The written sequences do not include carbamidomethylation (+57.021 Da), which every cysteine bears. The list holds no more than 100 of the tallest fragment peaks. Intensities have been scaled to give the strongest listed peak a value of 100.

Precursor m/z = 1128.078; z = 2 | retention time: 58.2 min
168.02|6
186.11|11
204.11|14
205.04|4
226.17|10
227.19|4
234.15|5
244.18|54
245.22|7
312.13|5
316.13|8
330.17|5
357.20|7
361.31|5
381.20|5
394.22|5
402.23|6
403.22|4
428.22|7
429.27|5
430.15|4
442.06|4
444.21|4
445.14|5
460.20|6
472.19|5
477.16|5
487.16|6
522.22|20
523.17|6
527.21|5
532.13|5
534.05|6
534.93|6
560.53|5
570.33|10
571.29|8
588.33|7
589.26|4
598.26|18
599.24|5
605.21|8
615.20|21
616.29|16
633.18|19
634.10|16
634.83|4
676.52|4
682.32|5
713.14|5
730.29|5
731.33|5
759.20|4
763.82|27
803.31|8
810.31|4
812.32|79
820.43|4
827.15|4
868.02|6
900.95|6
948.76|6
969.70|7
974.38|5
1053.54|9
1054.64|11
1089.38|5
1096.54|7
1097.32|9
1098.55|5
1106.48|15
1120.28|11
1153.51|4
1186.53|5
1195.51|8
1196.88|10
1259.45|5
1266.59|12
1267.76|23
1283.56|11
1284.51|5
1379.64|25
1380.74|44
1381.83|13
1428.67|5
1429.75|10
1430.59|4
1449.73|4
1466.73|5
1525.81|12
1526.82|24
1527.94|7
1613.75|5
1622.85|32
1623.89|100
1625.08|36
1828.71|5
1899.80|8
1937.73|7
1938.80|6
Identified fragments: y2-H2O = 226.17, y2 = 244.18, y3 = 357.20, b4 = 361.31, y4 = 428.22, a6 = 477.16, b6-H2O = 487.16, y5 = 527.21, a7 = 605.21, b7-H2O = 615.20, b7 = 633.18, b8 = 730.29, y13^2 = 763.82, y7 = 803.31, b9-NH3 = 810.31, y14^2 = 812.32, y9 = 1053.54, y12 = 1428.67, y13 = 1525.81, y14 = 1622.85
Putative peptide: VGFGSGQPPPYDHLFEVALPK
ID confidence: confident
Modified residues: none
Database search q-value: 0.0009
Species: Homo sapiens
Neutral mass: 2254.141 Da
Residues whose order the peaks leave open: V1-G4, S5-Q7, P10-D12, H13-L14, F15-E16, P20-K21

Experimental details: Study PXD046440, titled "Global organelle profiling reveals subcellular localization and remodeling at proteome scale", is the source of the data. Organisms in this study: Homo sapiens and Human coronavirus OC43. Sample details: strain: HEK293; material: cells. Protease: trypsin. Acquisition: HCD on Orbitrap Fusion Lumos. Expect fragment mass errors of up to 0.5 m/z.